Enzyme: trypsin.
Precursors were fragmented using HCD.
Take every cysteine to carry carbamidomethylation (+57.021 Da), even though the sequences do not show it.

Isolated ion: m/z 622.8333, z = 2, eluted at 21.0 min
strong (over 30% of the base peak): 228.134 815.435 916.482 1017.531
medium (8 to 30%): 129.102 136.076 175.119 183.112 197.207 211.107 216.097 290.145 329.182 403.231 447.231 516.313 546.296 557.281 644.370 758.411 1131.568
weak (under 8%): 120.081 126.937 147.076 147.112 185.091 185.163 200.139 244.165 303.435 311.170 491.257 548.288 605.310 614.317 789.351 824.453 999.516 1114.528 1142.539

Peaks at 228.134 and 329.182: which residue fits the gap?
Gap: 101.048 | Match: threonine (T) | Residue mass: 101.048

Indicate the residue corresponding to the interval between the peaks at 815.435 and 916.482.
The step is 101.047; threonine (T) has residue mass 101.048 and matches it.

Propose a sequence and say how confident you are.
{"INTTGNQLIDR": "very strong, 99%"}

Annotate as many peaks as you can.
* 175.119 = y1
* 200.139 = a2
* 211.107 = b2-NH3
* 216.097 = internal NT
* 228.134 = b2
* 290.145 = y2
* 311.170 = b3-H2O
* 329.182 = b3
* 403.231 = y3
* 516.313 = y4
* 557.281 = y10-H2O++
* 614.317 = prec-NH3++
* 644.370 = y5
* 758.411 = y6
* 815.435 = y7
* 916.482 = y8
* 999.516 = y9-H2O
* 1017.531 = y9
* 1131.568 = y10

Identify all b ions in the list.
b2 and b3.

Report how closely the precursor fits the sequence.
The calculated value is m/z 622.8333, and the resulting error is 0.0 ppm.

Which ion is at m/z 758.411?
Peak at m/z 758.411, assigned y6: the last 6 residues (NQLIDR), charge 1+.

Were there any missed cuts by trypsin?
The peptide contains none.